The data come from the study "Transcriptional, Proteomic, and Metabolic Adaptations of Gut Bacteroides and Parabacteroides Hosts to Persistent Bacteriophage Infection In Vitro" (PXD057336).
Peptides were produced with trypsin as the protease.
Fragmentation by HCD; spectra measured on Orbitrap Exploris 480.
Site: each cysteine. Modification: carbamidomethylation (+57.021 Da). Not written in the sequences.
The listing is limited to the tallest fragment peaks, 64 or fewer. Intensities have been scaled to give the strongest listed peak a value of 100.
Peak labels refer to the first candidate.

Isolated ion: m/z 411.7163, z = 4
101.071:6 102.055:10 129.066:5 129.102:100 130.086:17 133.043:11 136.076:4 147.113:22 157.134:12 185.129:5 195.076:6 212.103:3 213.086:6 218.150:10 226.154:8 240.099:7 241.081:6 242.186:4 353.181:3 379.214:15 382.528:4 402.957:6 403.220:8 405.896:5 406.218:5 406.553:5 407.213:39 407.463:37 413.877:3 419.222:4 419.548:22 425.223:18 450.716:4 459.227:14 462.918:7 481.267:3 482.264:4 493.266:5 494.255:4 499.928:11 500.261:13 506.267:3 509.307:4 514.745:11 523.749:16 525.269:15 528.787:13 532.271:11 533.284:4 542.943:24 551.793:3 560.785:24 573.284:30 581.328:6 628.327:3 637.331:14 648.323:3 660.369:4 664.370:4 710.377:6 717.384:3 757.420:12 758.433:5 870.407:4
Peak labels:
mz,ion
147.113,y1
218.150,y2
532.271,y5
660.369,y6
757.420,y7
379.214,y7²⁺
459.227,y8²⁺
523.749,y9²⁺
573.284,y10²⁺
382.528,y10³⁺
637.331,y11²⁺
425.223,y11³⁺
462.918,y12³⁺
129.102,y1-H2O
130.086,y1-NH3
450.716,y8-NH3²⁺
514.745,y9-H2O²⁺
628.327,y11-H2O²⁺
240.099,b2-H2O
241.081,b2-NH3
353.181,b3-H2O
482.264,b4-NH3
581.328,b5-NH3
710.377,b6-NH3
870.407,b7-NH3
648.323,b11-NH3²⁺
101.071,a1
407.213,precursor-H2O⁴⁺
407.463,precursor-NH3⁴⁺
226.154,internal PK
242.186,internal IK
102.055,immonium E
133.043,immonium C(cam)
Likeliest peptide: QEIKVECPKEANAK
Confidence in the match: firm
Lower-ranked matches: nothing close
Molecular formula: C69H118N20O24S | Theoretical neutral mass: 1642.8349 Da | Precursor error: +0.8 ppm | Intensity explained: 66% | Order not fixed by the main ion series: Q1-E2, E10-N12